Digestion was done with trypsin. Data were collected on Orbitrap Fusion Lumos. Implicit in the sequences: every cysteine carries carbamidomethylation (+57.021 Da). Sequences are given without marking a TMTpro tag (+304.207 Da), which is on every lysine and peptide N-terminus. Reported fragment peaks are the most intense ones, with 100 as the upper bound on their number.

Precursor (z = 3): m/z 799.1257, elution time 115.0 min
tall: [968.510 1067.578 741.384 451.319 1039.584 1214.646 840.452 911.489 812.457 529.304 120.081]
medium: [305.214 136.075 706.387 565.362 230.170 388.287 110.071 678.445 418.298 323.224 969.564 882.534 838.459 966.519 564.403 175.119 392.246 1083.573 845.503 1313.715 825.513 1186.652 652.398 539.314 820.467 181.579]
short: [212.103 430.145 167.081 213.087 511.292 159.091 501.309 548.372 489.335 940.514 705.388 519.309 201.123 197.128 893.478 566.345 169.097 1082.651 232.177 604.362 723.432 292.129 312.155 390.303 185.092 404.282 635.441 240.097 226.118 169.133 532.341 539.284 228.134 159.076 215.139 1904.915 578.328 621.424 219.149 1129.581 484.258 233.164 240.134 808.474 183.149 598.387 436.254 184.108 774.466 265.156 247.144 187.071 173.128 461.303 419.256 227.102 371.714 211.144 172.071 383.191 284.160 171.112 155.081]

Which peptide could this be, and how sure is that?
SHPDVAGVFVLSGFLNK - 99%

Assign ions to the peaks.
y1 451.319, y2 565.362, y3 678.445, y4 825.513, y5 882.534, y6 969.564, y7 1082.651, b1 392.246, b2 529.304, b2^2 265.156, b4 741.384, b5 840.452, b6 911.489, b7 968.510, b8 1067.578, b9 1214.646, b10 1313.715, b2-H2O 511.292, b6-H2O 893.478, a2 501.309, a5 812.457, a7 940.514, a8 1039.584, a9 1186.652, int(VA) 171.112, int(LS-CO) 173.128, int(PD-CO) 185.092, int(LS) 201.123, int(PD) 213.087, int(VF-CO) 219.149, int(LN) 228.134, int(VF) 247.144, int(SGF) 292.129, int(PDV) 312.155, int(PDVA) 383.191, int(PDVAGV) 539.284, Imm-H 110.071, Imm-F 120.081, cleaved tag 305.214

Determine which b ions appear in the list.
b1, b2, b4, b5, b6, b7, b8, b9 and b10.

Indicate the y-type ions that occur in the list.
y1, y2, y3, y4, y5, y6 and y7.

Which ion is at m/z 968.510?
m/z 968.510 = b7; the first 7 residues (SHPDVAG), charge 1+.